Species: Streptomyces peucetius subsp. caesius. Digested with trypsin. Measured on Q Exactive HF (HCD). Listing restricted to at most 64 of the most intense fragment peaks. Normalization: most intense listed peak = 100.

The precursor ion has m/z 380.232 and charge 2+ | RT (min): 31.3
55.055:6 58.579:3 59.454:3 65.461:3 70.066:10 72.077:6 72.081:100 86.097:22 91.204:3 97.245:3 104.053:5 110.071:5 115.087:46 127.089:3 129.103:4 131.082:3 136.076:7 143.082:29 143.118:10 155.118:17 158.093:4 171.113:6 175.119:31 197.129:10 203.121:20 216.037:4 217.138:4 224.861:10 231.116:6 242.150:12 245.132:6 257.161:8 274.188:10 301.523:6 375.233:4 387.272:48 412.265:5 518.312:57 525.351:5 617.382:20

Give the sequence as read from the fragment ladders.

Precursor record: m/z 380.232 | charge 2+ | neutral mass 758.449 Da.

From a start of water plus a proton (19.018), the y ions read from the C-terminal end:
y1 175.119: +156.101 = R
y2 274.188: +99.069 = V
y3 387.272: +113.084 = L/I
y4 518.312: +131.040 = M
y5 617.382: +99.070 = V
Last y ion to whole peptide (MH+): 142.07 = perhaps A + A

b ladder, starting at 1.007 for a proton, read from the N-terminus:
b2 143.082: +142.075 = perhaps A + A
b3 242.150: +99.068 = V

Combined: [142.075]VMLVR. These steps give only the mass of each gap. Leu and Ile weigh the same, so both are written L.

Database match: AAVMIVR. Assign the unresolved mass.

AA accounts for the 142.075 gap (calc. 142.074).
Calculated mass 758.447 Da; observed 758.449 Da.

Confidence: very strong, 99%
Ion assignments: imm V (72.081); y4 (518.312); y3 (387.272); a2 (115.087); y1 (175.119); b2 (143.082); imm L/I (86.097); internal-VM-CO (203.121); y5 (617.382); b3 (242.150); y2 (274.188); internal-AV-CO (143.118); y2-NH3 (257.161); internal-AV (171.113); internal-MI (245.132); internal-VM (231.116); imm M (104.053); y1-NH3 (158.093); internal-MI-CO (217.138)